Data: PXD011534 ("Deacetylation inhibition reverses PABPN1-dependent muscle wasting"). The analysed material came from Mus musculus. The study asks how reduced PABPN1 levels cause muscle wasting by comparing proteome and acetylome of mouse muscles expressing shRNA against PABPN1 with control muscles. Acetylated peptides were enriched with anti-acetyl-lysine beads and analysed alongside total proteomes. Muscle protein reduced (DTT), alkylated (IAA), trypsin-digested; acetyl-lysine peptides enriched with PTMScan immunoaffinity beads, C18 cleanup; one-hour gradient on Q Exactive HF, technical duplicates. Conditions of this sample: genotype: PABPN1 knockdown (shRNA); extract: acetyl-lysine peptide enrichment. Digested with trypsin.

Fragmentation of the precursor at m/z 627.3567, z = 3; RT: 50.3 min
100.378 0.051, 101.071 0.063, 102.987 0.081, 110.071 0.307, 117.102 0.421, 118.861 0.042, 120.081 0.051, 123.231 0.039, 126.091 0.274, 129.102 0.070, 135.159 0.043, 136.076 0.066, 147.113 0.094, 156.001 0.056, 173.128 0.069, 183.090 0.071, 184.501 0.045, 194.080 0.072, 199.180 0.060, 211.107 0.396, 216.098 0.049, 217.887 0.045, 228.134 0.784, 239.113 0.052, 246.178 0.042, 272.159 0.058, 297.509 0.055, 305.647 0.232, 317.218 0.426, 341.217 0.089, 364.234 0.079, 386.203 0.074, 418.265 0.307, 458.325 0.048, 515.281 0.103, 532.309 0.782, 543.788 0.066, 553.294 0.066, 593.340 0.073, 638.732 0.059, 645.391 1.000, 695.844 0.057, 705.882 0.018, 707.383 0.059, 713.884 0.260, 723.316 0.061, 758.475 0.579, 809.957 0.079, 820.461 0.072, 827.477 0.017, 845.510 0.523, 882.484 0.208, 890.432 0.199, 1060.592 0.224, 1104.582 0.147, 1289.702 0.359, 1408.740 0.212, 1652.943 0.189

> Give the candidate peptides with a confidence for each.
  VQLLHTQNTSLINTK(ac)K (0.99)

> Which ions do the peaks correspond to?
- y(1), 147.113
- y(2), 317.218
- y(3), 418.265
- y(4), 532.309
- y(5), 645.391
- y(6), 758.475
- y(7), 845.510
- y(9), 1060.592
- y(11), 1289.702
- y(12)++, 713.884
- y(14), 1652.943
- b(2), 228.134
- b(3), 341.217
- b(7), 820.461
- y(1)-H2O, 129.102
- y(4)-NH3, 515.281
- y(12)-H2O, 1408.740
- y(15)-NH3++, 882.484
- b(2)-NH3, 211.107
- b(10)-H2O, 1104.582
- internal NT, 216.098
- internal HT, 239.113
- internal TK(ac), 272.159
- internal LLH, 364.234
- internal NTK(ac), 386.203
- Imm-Q, 101.071
- Imm-H, 110.071
- Imm-K(ac)-NH3, 126.091

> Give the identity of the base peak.
m/z 645.391 is assigned as y(5), that is, the last 5 residues (INTKK), charge 1+.

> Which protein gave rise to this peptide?
Myosin-2 (Myh2, G3UW82), residues 1720 to 1735; the same sequence is also encoded elsewhere (other genes: 3).